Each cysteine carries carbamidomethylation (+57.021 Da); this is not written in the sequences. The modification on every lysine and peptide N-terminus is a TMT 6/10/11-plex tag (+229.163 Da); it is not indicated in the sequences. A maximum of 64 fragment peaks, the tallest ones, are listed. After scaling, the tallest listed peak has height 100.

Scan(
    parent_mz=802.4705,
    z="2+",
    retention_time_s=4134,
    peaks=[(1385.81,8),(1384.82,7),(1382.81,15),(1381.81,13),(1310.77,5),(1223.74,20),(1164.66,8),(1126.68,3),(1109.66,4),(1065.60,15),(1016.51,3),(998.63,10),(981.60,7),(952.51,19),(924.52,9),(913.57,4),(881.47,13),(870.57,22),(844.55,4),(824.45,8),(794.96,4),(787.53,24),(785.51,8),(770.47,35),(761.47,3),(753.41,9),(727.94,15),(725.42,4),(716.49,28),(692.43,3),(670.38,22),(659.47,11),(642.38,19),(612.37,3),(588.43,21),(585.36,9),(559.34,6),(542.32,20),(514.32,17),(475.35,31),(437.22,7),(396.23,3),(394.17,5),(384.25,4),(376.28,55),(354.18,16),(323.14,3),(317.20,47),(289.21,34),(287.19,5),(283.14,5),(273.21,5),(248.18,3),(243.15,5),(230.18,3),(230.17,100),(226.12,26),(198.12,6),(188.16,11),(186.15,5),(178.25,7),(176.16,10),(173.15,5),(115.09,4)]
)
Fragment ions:
m/z 376.28: y1 +K
m/z 475.35: y2 +V
m/z 588.43: y3 +L
m/z 659.47: y4 +A
m/z 716.49: y5 +G
m/z 787.53: y6 +A
m/z 317.20: b1 +S
m/z 542.32: b3 +PQ
m/z 670.38: b4 +Q
m/z 1016.51: b8
m/z 870.57: y7-CH4SO
m/z 998.63: y8-CH4SO
m/z 1126.68: y9-CH4SO
m/z 1223.74: y10-CH4SO
m/z 753.41: b5-CH4SO
m/z 824.45: b6-CH4SO
m/z 881.47: b7-CH4SO
m/z 952.51: b8-CH4SO
m/z 1065.60: b9-CH4SO
m/z 1164.66: b10-CH4SO
m/z 289.21: a1
m/z 514.32: a3
m/z 642.38: a4
m/z 770.47: precursor-CH4SO^2
m/z 354.18: int(PQQ)
m/z 230.17: tag ion
Call: SPQQM(+15.99)AGALVK [secure, 99%]
Mods: oxidation on M5 | Chemical formula: C64[13C]8H124N16[15N]2O20S | Calculated mass: 1602.9169 Da | Precursor error: +5.9 ppm | Bond coverage: 9 of 10 | From protein: Hydrogenase, Fe-only (Dhaf_4621, B8FXM1) | Protein positions: 250-260 | Organism: Desulfitobacterium hafniense

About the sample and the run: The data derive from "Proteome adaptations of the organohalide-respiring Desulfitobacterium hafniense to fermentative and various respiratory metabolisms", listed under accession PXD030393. Organism(s): Desulfitobacterium hafniense DCB-2. Sample conditions: strain: DCB-2; material: cells; extract: OFF-Gel peptide fraction; fraction: 12. Digest: trypsin. Setup: Orbitrap Fusion Lumos, HCD.